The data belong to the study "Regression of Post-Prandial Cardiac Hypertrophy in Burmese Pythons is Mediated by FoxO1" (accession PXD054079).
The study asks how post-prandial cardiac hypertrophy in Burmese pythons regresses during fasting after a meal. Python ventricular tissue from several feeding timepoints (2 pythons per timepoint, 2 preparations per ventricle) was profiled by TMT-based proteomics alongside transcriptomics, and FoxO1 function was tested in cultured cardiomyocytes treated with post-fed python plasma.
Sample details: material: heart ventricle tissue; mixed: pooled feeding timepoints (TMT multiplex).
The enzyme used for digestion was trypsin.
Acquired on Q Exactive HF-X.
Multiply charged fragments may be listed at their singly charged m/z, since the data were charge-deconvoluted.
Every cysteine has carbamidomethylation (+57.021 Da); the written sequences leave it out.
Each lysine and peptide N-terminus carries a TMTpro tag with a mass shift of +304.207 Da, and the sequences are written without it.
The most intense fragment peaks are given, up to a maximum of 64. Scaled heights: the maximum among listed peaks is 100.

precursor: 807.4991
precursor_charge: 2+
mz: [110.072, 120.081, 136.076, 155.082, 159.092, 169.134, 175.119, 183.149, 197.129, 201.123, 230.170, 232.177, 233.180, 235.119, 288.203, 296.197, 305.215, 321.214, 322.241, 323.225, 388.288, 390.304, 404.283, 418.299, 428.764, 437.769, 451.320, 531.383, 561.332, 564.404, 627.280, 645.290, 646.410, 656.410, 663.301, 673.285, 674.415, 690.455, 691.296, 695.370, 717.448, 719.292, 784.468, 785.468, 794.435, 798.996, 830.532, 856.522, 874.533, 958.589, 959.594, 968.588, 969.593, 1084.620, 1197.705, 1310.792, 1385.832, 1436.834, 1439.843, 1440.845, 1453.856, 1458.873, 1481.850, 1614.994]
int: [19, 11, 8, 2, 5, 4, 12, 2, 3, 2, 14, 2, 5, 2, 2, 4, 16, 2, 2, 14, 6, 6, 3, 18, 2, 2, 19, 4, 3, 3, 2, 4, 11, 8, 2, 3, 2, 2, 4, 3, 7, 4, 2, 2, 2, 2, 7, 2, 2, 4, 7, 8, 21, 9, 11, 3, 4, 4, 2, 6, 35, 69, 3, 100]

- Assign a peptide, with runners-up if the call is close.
  LLDALQPVVVSR - secure, 99%

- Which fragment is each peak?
  * 175.119 = y1
* 656.410 = y6
* 784.468 = y7
* 968.588 = y9
* 418.299 = b1
* 531.383 = b2
* 646.410 = b3
* 717.448 = b4
* 830.532 = b5
* 958.589 = b6
* 390.304 = a1
* 305.215 = intact tag

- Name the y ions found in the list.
  y1, y6, y7 and y9.